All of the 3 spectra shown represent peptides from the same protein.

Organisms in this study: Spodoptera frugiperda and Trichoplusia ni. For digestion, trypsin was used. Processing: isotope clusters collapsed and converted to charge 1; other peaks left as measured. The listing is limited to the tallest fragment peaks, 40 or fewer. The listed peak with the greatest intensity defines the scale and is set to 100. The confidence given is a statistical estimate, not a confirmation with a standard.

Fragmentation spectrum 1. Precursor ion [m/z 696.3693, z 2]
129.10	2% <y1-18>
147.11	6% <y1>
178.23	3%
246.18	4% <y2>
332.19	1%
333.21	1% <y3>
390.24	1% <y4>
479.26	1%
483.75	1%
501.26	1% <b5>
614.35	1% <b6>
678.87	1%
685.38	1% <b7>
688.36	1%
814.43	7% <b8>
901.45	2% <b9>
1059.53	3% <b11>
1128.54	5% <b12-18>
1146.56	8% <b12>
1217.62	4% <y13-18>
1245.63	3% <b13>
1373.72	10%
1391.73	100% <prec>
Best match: RAAAMLAESTGSVK - 99%

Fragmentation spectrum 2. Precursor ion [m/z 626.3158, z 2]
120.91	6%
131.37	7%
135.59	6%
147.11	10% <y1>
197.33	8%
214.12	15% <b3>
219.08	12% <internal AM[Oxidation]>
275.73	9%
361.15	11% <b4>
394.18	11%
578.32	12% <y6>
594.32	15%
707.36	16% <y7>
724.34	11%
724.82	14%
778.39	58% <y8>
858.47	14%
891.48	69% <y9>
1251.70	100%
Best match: AAAM[Oxidation]LAESTGSVK - 99%

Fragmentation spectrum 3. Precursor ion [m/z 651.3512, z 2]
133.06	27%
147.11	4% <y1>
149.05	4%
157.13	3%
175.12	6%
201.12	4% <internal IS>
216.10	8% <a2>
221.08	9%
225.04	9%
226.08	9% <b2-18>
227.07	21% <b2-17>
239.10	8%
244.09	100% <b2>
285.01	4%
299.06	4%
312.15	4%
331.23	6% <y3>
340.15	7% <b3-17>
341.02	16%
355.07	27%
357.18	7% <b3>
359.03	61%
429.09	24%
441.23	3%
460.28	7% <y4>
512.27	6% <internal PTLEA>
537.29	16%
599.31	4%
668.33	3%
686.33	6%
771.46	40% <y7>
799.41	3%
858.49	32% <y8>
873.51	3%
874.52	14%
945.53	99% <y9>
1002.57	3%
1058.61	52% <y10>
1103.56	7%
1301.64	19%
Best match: DQISSPTLEAIK - 99%

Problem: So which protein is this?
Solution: ATP-dependent RNA helicase (LOC113496756, A0A7E5VU63, Trichoplusia ni).

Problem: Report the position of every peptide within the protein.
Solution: DQISSPTLEAIK (17-28), RAAAMLAESTGSVK (468-481), AAAMLAESTGSVK (469-481).

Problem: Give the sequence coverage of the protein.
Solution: Residue count: 26 covered of 485 total (5%).